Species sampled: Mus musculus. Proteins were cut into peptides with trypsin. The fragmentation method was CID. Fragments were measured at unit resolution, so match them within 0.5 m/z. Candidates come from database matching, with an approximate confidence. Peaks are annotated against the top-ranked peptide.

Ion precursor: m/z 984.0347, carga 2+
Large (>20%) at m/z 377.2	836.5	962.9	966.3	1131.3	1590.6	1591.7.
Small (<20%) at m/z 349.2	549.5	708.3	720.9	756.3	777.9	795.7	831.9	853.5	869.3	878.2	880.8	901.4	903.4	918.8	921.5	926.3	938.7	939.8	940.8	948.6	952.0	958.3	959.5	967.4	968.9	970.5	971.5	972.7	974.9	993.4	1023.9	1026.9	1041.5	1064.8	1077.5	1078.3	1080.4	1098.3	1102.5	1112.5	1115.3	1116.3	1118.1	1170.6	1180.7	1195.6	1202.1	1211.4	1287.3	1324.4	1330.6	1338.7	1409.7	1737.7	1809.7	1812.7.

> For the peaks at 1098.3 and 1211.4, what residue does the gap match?
Delta = 113.1; match: leucine or isoleucine (L/I) (residue mass 113.1).

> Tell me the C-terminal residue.
Arginine [R].

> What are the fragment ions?
756.3 (y6), 869.3 (y7 +L), 970.5 (y8 +T), 1041.5 (y9 +A), 1170.6 (y10 +E), 1330.6 (y11 +C[Carbamidomethyl]), 1590.6 (y13 +PY), 377.2 (b1 +[TMT6plex]-F), 926.3 (b5), 1098.3 (b7 +AT), 1211.4 (b8 +L), 1324.4 (b9 +L), 1080.4 (b7-H2O), 349.2 (a1), 974.9 (p-H2O 2+), 971.5 (y8 M+1), 1591.7 (y13 M+1)

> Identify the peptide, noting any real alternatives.
[TMT6plex]-FPYC[Carbamidomethyl]EATLLQQLVR
Certainty: confident

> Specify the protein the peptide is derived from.
Ankyrin repeat and MYND domain-containing protein 2 (Ankmy2, Q3TPE9), residues 274 to 287.

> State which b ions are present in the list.
b1, b5, b7, b8 and b9.

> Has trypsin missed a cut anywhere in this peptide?
Zero missed sites.